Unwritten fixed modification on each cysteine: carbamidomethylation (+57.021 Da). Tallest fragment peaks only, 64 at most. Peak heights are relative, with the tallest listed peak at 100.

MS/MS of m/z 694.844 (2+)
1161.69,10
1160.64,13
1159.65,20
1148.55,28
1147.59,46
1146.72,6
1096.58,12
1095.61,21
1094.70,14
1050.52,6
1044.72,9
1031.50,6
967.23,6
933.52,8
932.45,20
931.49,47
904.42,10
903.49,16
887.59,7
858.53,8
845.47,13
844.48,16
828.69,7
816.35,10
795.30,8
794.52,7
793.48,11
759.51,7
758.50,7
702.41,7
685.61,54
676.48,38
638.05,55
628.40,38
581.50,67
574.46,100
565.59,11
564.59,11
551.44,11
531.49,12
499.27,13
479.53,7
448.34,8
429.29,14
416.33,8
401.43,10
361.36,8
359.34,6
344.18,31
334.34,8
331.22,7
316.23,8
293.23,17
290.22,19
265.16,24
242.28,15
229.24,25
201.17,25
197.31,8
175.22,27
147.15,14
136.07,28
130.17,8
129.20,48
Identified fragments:
175.22	y1
242.28	b2
290.22	y2
344.18	b6²⁺
574.46	y10²⁺
685.61	precursor-H2O²⁺
702.41	y6
758.50	b7
816.35	y7
903.49	y8
904.42	y8 iso1
1050.52	y9
1147.59	y10
1148.55	y10 iso1
Top hit: KLPFSNAPEDDR - very strong, 99%
Chemical formula: C60H93N17O21; Theoretical neutral mass: 1387.6732 Da; Intensity explained: 32%; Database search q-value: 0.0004; Measured neutral mass: 1387.673 Da; Order not shown by the fragments: K1-L2, P8-D10

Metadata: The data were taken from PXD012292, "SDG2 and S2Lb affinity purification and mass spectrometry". Organism: Arabidopsis thaliana. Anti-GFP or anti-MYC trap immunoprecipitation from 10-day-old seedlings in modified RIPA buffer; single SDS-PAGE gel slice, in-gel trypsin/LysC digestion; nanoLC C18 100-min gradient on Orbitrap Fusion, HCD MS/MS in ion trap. Sample details: material: seedlings; time: 10 days old. Proteolysis: trypsin. MS used: Orbitrap Fusion. Fragment masses are of low resolution, good to about 0.5 m/z.